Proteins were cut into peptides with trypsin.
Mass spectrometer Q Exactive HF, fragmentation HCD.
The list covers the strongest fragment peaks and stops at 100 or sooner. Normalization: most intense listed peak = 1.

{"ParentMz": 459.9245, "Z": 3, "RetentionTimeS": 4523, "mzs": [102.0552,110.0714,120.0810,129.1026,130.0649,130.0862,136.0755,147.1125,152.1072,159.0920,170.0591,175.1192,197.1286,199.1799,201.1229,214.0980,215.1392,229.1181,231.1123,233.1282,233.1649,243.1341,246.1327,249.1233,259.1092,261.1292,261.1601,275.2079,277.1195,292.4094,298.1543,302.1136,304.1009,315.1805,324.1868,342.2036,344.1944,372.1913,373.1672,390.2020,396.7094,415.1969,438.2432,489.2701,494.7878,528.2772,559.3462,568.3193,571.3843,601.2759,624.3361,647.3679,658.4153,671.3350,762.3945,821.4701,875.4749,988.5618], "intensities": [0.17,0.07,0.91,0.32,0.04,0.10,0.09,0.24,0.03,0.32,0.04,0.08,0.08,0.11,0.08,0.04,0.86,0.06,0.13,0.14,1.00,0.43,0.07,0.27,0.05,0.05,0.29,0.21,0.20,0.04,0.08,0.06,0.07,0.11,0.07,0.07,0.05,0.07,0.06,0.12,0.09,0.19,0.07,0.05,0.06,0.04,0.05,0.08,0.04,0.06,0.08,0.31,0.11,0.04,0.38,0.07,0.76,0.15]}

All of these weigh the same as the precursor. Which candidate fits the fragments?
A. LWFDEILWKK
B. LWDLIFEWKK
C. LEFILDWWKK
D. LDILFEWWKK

C = LEFILDWWKK. The b and y ion matches total 2 for A, 4 for B, 12 for C and 6 for D.

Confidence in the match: very strong, 99%
Ions assigned: 102.0552 = immonium E, 120.0810 = immonium F, 129.1026 = y1-H2O, 130.0862 = y1-NH3, 147.1125 = y1, 159.0920 = immonium W, 201.1229 = int(LD-CO), 215.1392 = a2, 229.1181 = int(LD), 233.1649 = int(FI-CO), 243.1341 = b2, 249.1233 = int(EF-CO), 259.1092 = int(EF-H2O), 261.1601 = int(FI), 275.2079 = y2, 277.1195 = int(EF), 302.1136 = int(DW), 315.1805 = int(WK), 324.1868 = y4^2+, 342.2036 = int(ILD), 372.1913 = b3-H2O, 373.1672 = int(WW), 390.2020 = b3, 415.1969 = int(LDW), 438.2432 = y6^2+, 489.2701 = int(FILD), 494.7878 = y7^2+, 568.3193 = y8^2+, 601.2759 = int(LDWW), 647.3679 = y4, 762.3945 = y5, 875.4749 = y6, 988.5618 = y7